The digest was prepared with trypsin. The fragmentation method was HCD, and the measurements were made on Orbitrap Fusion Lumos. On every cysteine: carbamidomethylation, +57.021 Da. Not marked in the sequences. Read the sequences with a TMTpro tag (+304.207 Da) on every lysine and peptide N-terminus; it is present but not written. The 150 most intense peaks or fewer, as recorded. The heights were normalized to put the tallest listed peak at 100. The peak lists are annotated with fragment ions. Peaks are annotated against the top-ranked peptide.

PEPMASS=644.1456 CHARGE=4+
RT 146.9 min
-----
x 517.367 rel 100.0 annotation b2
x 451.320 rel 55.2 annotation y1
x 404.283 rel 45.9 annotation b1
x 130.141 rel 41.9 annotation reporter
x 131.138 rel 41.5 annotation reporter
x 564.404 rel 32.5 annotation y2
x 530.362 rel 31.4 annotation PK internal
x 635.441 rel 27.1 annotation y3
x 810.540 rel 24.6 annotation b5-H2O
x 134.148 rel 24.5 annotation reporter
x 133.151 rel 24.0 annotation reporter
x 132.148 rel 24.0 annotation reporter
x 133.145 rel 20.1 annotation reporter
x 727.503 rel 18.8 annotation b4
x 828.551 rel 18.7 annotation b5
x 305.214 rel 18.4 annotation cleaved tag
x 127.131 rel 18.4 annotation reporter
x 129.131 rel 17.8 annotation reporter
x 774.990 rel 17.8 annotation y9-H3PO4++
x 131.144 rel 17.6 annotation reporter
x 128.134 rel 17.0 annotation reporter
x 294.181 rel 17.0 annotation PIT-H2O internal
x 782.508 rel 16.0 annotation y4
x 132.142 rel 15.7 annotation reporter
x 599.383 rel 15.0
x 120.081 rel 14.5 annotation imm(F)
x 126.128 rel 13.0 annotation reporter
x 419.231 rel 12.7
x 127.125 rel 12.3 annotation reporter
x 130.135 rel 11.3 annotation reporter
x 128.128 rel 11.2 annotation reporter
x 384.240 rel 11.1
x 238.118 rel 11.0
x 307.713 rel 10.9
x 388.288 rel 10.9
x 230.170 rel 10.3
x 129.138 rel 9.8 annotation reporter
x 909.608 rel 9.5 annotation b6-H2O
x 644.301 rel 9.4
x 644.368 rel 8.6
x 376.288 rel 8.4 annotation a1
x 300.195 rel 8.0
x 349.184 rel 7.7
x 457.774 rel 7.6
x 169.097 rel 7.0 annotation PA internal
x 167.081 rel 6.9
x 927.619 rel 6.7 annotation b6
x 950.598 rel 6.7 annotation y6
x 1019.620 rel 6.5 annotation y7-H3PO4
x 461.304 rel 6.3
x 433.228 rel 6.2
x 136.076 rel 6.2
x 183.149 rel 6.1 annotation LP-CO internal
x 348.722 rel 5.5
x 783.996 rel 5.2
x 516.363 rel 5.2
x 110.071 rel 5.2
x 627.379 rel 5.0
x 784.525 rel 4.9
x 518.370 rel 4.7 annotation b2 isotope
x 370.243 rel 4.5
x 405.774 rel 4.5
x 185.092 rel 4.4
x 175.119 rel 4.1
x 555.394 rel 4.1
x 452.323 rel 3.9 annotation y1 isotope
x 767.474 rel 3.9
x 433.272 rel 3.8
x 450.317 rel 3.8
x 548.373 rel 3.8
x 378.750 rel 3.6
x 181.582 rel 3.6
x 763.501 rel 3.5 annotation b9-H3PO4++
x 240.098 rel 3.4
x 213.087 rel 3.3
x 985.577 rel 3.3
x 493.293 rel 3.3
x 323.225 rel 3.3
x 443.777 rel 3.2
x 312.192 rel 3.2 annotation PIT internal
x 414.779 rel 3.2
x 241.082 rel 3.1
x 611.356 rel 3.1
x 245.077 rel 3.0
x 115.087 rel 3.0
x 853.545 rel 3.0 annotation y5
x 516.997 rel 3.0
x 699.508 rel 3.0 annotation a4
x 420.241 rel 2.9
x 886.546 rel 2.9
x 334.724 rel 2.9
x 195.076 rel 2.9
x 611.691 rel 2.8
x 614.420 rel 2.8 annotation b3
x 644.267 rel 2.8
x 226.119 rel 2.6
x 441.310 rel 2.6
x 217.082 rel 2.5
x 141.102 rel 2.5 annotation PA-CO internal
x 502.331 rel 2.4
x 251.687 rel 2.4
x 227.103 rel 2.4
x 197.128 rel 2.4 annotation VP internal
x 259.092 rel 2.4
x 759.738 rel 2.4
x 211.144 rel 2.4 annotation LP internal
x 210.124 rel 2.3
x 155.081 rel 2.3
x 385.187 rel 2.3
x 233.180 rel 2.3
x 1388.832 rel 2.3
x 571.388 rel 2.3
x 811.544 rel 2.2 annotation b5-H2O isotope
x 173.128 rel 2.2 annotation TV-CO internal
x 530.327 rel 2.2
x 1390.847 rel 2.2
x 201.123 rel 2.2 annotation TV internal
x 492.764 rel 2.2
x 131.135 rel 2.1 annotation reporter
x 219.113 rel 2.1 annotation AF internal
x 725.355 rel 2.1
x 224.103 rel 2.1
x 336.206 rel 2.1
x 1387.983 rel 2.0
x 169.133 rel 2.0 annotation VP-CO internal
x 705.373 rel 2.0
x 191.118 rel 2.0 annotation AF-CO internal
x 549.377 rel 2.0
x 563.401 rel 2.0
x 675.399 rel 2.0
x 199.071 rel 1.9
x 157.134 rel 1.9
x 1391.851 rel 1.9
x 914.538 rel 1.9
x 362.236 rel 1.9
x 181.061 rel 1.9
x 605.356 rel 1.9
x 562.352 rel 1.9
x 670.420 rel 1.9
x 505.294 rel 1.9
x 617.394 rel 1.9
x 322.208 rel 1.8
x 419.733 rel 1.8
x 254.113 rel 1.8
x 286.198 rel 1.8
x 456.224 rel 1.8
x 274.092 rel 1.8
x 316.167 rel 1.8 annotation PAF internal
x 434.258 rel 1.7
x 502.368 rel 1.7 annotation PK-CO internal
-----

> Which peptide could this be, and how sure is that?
{"VLPITVPKS(ph)PAFALK": "confident, 99%"}

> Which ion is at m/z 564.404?
You are looking at y2 at m/z 564.404, which corresponds to the last 2 residues (LK), charge 1+.